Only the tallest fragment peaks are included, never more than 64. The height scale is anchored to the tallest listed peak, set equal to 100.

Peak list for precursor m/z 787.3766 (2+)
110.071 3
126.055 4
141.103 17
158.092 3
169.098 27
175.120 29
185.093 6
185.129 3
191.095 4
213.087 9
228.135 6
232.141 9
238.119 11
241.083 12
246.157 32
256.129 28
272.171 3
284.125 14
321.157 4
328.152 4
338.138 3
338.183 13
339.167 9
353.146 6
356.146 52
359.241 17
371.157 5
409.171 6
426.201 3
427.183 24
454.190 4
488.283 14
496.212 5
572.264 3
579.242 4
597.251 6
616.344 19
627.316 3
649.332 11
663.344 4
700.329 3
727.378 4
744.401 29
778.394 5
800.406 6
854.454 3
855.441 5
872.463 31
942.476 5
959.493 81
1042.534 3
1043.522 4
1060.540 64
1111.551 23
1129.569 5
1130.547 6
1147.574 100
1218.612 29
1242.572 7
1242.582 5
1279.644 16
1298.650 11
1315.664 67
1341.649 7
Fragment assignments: y1 = 175.12; y2 = 246.16; y3 = 359.24; y4 = 488.28; y5 = 616.34; y6 = 744.40; y7 = 872.46; y8 = 959.49; y9 = 1060.54; y10 = 1147.57; y11 = 1218.61; y12 = 1315.66; b3 = 356.15; b4 = 427.18; y1-NH3 = 158.09; y6-NH3 = 727.38; y7-H2O = 854.45; y7-NH3 = 855.44; y9-H2O = 1042.53; y9-NH3 = 1043.52; y10-H2O = 1129.57; y10-NH3 = 1130.55; y12-H2O 2+ = 649.33; b2-H2O = 241.08; b3-H2O = 338.14; b4-H2O = 409.17; b6-H2O = 597.25; a3 = 328.15; internal PA-CO = 141.10; internal PA = 169.10; internal DP-CO = 185.09; internal IA = 185.13; internal DP = 213.09; internal PAS-H2O = 238.12; internal PAS = 256.13; internal DPA = 284.13; internal DPAS = 371.16
Matches:
- (ac)-TDPASTSQQQEIAR (confidence 99%)
Mods: acetylation on the N-terminus | Explained intensity: 82% | Source protein: NH(3)-dependent NAD(+) synthetase (nadE1, A0ABY3YY40) | Location: 2-15 | Organism: Streptomyces rimosus | Precursor neutral mass: 1572.739 Da | Residues the ladder does not order: T1-D2

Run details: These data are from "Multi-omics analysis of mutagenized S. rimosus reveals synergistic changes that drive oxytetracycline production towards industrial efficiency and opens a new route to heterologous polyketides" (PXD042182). In terms of species, the sample is from Streptomyces rimosus subsp. rimosus. Recorded for this sample: material: cells. Protein digestion was performed with trypsin. The data come from Q Exactive HF. The software merged each recognised isotope cluster into one peak at charge 1.